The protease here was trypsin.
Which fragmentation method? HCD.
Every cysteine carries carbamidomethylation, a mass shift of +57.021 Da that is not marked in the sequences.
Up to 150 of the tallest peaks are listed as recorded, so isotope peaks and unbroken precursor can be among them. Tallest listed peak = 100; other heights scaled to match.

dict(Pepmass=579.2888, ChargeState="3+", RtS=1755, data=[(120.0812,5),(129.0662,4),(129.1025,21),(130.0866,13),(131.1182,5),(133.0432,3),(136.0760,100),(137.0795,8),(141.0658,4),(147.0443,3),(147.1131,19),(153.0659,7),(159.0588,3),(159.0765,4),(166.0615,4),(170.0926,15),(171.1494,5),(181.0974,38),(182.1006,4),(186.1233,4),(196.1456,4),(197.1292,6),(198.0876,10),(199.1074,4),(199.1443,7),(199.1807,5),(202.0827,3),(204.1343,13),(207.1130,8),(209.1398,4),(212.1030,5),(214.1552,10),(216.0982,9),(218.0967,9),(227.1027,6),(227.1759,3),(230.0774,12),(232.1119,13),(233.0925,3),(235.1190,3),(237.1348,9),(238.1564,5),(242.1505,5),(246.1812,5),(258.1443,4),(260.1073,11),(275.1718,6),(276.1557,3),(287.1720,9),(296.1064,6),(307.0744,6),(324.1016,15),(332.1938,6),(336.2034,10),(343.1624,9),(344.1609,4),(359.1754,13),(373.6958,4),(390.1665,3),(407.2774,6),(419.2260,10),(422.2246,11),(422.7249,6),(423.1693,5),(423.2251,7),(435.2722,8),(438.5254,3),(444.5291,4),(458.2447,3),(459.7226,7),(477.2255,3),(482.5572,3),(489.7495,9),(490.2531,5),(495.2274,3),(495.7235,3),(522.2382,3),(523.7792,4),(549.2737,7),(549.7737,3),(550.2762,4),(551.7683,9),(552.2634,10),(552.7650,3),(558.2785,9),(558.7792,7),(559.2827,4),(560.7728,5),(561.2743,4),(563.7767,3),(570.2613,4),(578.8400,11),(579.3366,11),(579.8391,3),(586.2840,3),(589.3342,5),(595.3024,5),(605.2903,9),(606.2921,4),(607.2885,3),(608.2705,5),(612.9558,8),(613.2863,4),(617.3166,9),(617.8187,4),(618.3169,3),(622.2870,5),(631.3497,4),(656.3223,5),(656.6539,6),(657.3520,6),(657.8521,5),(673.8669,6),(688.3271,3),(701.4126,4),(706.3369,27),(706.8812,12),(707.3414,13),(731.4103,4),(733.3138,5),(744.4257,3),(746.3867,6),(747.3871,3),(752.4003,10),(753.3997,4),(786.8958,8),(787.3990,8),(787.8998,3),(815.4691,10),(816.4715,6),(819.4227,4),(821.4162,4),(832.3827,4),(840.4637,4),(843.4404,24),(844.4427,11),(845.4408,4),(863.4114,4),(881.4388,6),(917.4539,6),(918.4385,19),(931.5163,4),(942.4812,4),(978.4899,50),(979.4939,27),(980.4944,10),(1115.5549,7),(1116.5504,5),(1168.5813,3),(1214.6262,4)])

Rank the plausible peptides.
YCVVVHPEYSQQVK
Confidence: 99%

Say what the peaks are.
147.1131  y1
246.1812  y2
589.3342  y5
752.4003  y6
881.4388  y7
978.4899  y8
489.7495  y8^2
1115.5549  y9
558.2785  y9^2
1214.6262  y10
657.3520  y11^2
706.8812  y12^2
786.8958  y13^2
324.1016  b2
423.1693  b3
522.2382  b4
129.1025  y1-18
130.0866  y1-17
549.2737  y9-18^2
296.1064  a2
336.2034  int. VVH
359.1754  int. CVV
390.1665  int. PEY
435.2722  int. VVVH
458.2447  int. CVVV
733.3138  int. PEYSQQ
133.0432  imm. C(cam)
136.0760  imm. Y
137.0795  imm. Y 13C
490.2531  y8^2 13C
549.7737  y9-18^2 13C
550.2762  y9-18^2 13C2
558.7792  y9^2 13C
559.2827  y9^2 13C2
657.8521  y11^2 13C
753.3997  y6 13C
787.3990  y13^2 13C
787.8998  y13^2 13C2
979.4939  y8 13C
980.4944  y8 13C2
1116.5504  y9 13C

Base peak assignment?
m/z 136.0760 is assigned as imm. Y, that is, the immonium ion of tyrosine.

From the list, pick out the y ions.
y1, y2, y5, y6, y7, y8, y9, y10, y11, y12 and y13.

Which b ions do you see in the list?
b2, b3 and b4.

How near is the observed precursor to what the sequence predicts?
The calculated value is m/z 579.2873, and the resulting error is +2.7 ppm.